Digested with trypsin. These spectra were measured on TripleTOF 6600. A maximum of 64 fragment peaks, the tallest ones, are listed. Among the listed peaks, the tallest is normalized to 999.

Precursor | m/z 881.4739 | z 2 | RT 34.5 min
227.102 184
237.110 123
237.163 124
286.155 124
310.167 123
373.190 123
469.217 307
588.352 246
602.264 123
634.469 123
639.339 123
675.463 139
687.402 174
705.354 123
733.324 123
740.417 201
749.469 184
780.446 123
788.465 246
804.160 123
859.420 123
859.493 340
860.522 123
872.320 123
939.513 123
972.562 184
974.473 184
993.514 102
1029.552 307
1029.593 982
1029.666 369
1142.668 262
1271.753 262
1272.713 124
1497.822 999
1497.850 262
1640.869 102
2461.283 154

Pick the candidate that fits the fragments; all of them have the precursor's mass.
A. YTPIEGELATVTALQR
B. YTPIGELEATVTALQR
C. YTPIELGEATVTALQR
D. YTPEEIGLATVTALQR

D: YTPEEIGLATVTALQR.

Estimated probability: 0.99
Annotation:
m/z 588.35: y5+
m/z 687.40: y6+
m/z 788.47: y7+
m/z 859.49: y8+
m/z 972.56: y9+
m/z 1029.59: y10+
m/z 1142.67: y11+
m/z 1271.75: y12+
m/z 1497.82: y14+
m/z 733.32: b6+
m/z 974.47: b9+
m/z 286.16: y2-NH3+
m/z 740.42: y14-H2O++
m/z 227.10: PE internal